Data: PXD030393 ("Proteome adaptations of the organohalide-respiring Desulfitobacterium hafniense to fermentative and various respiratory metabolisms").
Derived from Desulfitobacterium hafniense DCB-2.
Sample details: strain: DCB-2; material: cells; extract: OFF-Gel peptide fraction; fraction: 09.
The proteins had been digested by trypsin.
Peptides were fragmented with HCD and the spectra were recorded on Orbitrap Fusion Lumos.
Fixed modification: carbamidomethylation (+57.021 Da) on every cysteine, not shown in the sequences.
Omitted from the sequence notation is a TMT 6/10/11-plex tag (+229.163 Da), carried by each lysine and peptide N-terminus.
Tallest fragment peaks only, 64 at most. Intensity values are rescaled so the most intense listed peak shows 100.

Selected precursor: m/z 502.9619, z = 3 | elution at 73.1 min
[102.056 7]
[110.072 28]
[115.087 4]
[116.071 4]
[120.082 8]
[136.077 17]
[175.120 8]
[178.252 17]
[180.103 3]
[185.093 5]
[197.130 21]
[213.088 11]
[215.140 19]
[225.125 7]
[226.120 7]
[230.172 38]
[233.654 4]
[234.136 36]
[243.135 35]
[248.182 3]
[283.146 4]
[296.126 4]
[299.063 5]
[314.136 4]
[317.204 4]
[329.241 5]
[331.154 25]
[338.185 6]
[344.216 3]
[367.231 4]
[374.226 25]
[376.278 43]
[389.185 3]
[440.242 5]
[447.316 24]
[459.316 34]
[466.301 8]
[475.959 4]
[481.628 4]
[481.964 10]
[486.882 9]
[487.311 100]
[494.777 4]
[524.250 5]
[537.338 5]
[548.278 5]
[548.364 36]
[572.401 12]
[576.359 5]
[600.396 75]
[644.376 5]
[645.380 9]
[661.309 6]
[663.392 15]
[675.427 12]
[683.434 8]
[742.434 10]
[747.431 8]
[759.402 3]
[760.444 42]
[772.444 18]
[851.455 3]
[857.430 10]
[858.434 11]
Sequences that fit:
1. SGIIM(+15.99)PDTAK [almost certain]
Modified residues: oxidation on M5
Theoretical neutral mass: 1505.8529 Da
Error: +7.3 ppm
Explained intensity: 55%
Precursor neutral mass: 1505.864 Da
Residues whose order the peaks leave open: none
Identified fragments: {"487.311": "b3", "600.396": "b4", "376.278": "y1", "760.444": "y5", "230.172": "tag ion", "548.364": "y3", "459.316": "a3", "374.226": "b2", "447.316": "y2", "663.392": "y4", "572.401": "a4", "213.088": "internal PD", "742.434": "y5-H2O", "645.380": "y4-H2O", "683.434": "b5-CH4SO", "747.431": "b5", "185.093": "internal PD-CO", "314.136": "internal PDT", "481.628": "p-CH4SO+++", "296.126": "internal PDT-H2O", "317.204": "b1"}